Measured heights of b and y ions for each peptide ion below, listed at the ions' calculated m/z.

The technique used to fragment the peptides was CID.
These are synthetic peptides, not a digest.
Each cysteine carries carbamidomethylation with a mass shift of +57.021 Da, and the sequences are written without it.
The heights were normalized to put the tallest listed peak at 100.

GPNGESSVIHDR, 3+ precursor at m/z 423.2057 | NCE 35
155.081	6	b2
175.119	5	y1
214.106	5	y3^2+
269.124	2	b3
270.648	8	y4^2+
290.146	4	y2
320.182	3	y5^2+
326.146	1	b4
363.698	5	y6^2+
407.214	26	y7^2+
427.205	7	y3
455.188	1	b5
471.736	5	y8^2+
500.246	71	y9^2+
540.289	19	y4
547.249	3	b11^2+
557.268	100	y10^2+
629.253	2	b7
639.357	2	y5
728.321	3	b8
813.421	3	y7

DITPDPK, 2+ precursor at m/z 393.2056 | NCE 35
147.113	5	y1
228.626	1	y4^2+
229.118	39	b2
244.166	27	y2
279.150	1	y5^2+
330.166	19	b3
456.245	24	y4
542.246	17	b5
557.293	100	y5

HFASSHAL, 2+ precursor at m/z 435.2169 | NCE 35
132.102	2	y1
203.139	6	y2
285.135	28	b2
334.151	82	b6^2+
340.198	2	y3
356.172	8	b3
369.670	100	b7^2+
514.262	4	y5
530.236	4	b5
585.299	31	y6
667.295	11	b6
732.367	16	y7
738.332	1	b7

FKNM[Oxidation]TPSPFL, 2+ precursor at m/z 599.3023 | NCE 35
276.171	16	b2
279.170	15	y2
376.223	69	y3
390.214	8	b3
460.221	18	b8^2+
463.255	11	y4
525.768	75	y9^2+
533.755	61	b9^2+
537.249	31	b4
560.308	100	y5
638.297	59	b5
661.356	30	y6
735.349	13	b6
808.391	7	y7
822.381	75	b7
919.434	16	b8
922.434	31	y8
1050.529	7	y9
1066.503	5	b9

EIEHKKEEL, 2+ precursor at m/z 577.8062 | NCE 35
243.134	20	b2
392.222	50	y6^2+
447.738	60	b7^2+
456.743	30	y7^2+
509.235	20	b4
512.259	100	b8^2+
513.285	70	y8^2+
518.282	20	y4
637.330	20	b5
646.377	30	y5
765.425	20	b6
783.436	50	y6
912.479	20	y7

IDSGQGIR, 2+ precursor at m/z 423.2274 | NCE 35
175.119	9	y1
229.118	52	b2
288.203	2	y2
309.172	5	y6^2+
316.150	9	b3
345.224	25	y3
366.685	2	y7^2+
373.172	5	b4
473.283	7	y4
501.230	5	b5
530.305	14	y5
617.337	100	y6
671.336	5	b7
732.363	23	y7

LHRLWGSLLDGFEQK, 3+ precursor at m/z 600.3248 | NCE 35
251.150	4	b2
275.171	5	y2
353.711	8	b5^2+
362.169	1	y6^2+
382.222	4	b6^2+
404.214	2	y3
407.251	2	b3
418.711	9	y7^2+
425.738	19	b7^2+
475.253	5	y8^2+
482.280	59	b8^2+
518.769	1	y9^2+
520.335	4	b4
538.822	100	b9^2+
547.280	3	y10^2+
551.282	7	y4
608.304	27	y5
624.846	12	b11^2+
640.320	3	y11^2+
698.380	8	b12^2+
706.415	9	b5
723.331	75	y6
763.436	29	b6
774.912	28	y13^2+
826.931	18	b14^2+
836.415	44	y7
843.442	7	y14^2+
850.468	6	b7
949.499	5	y8
963.552	12	b8
1036.531	2	y9
1076.636	2	b9
1093.552	4	y10

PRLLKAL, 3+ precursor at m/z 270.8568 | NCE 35
127.584	18	b2^2+
132.102	32	y1
184.126	9	b3^2+
203.139	9	y2
222.663	9	y4^2+
240.668	14	b4^2+
254.161	59	b2
279.205	23	y5^2+
304.716	64	b5^2+
331.234	100	y3
340.234	100	b6^2+
357.255	86	y6^2+
367.245	18	b3
444.318	14	y4
480.329	14	b4

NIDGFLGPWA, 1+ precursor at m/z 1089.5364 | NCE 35
373.187	23	y3
430.208	48	y4
543.293	86	y5
547.251	23	b5
660.335	80	b6
690.361	15	y6
717.357	54	b7
747.382	25	y7
814.409	11	b8
862.409	33	y8
975.493	6	y9
1000.489	100	b9

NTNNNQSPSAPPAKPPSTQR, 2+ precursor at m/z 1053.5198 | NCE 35
404.225	1	y3
444.184	2	b4
558.227	2	b5
588.310	7	y5
618.838	1	y12^2+
667.365	3	y13^2+
685.363	100	y6
686.285	50	b6
808.395	2	b16^2+
813.458	15	y7
831.932	1	y16^2+
884.495	1	y8
945.974	7	y18^2+
957.402	3	b9
966.464	2	b19^2+
981.548	8	y9
996.498	4	y19^2+
1028.439	8	b10
1078.600	62	y10
1125.492	1	b11
1149.637	7	y11
1236.670	3	y12
1293.582	7	b13
1333.722	21	y13
1420.754	9	y14
1421.677	13	b14